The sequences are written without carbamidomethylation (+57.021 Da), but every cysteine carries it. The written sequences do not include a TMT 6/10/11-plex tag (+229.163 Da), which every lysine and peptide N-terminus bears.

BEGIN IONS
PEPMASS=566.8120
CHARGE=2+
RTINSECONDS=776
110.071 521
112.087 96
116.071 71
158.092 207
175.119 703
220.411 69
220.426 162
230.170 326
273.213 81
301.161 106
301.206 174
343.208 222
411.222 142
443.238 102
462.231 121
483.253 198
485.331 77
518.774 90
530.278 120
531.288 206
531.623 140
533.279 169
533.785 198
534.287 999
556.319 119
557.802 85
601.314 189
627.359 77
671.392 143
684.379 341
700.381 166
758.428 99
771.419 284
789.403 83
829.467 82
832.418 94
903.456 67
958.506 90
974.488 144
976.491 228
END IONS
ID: ALAGESAER (99%)
Modified residues: only the fixed ones
Chemical formula: C44[13C]4H82N13[15N]O17
Matched intensity: 31%
Cleavages seen: 6 of 8
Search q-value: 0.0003
Stretches of unproven order: L2-A3, G4-E5
Assignments: 112.09 [Imm-R-NH3], 158.09 [y1-NH3], 175.12 [y1], 230.17 [tag ion], 273.21 [a1], 301.21 [b1], 462.23 [y4], 485.33 [b3], 557.80 [p-H2O^2], 671.39 [b5], 758.43 [b6], 829.47 [b7], 832.42 [y8], 958.51 [b8]

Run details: Organism: Oceanidesulfovibrio marinus. Sample conditions: run type: fraction series; strain: CS1; material: cells. Peptides were generated by digestion with trypsin. The mass spectrometer used was Q Exactive Plus, with HCD as the fragmentation method.